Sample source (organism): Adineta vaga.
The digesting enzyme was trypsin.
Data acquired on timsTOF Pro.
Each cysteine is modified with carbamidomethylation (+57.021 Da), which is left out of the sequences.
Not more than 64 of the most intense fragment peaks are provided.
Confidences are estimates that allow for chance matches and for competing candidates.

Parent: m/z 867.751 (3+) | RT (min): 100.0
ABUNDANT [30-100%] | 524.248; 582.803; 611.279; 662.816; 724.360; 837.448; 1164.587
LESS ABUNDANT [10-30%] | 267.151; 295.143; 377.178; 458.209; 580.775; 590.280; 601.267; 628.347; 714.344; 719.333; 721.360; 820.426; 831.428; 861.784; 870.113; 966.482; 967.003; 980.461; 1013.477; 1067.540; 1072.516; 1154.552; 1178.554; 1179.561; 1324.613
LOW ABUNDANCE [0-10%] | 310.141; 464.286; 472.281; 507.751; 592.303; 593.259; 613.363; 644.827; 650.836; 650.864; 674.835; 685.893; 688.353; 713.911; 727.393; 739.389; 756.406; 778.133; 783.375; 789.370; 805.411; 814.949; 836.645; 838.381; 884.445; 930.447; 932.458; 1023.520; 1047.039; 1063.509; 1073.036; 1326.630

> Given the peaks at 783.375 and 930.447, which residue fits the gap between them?
The spacing comes out at 147.072. That corresponds to phenylalanine (F), residue mass 147.068.

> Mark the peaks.
y6 at 724.360 | y10^2 at 582.803 | y5 at 611.279 | y7 at 837.448 | y10 at 1164.587 | y11^2 at 662.816 | y4 at 524.248 | y8 at 966.482 | b3 at 458.209 | int. PLDFTF at 721.360 | y3 at 377.178 | y18^2 at 1072.516 | b9 13C at 1179.561 | y9 at 1067.540 | y11 at 1324.613 | y7-NH3 at 820.426 | b8-H2O at 1013.477 | b9 at 1178.554 | b2 at 295.143 | a2 at 267.151 | b6 at 783.375 | y18-H2O^2 at 1063.509 | b7 at 930.447 | y5-H2O at 593.259

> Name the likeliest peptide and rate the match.
FFYPLDFTFVCPTEIISFSDR, 99%

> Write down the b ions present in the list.
b2, b3, b6, b7 and b9.

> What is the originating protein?
Thioredoxin peroxidase (EDS130_LOCUS32781, A0A816BLR5, Adineta ricciae), residues 38 to 58; the same sequence is also encoded elsewhere (other genes: 1).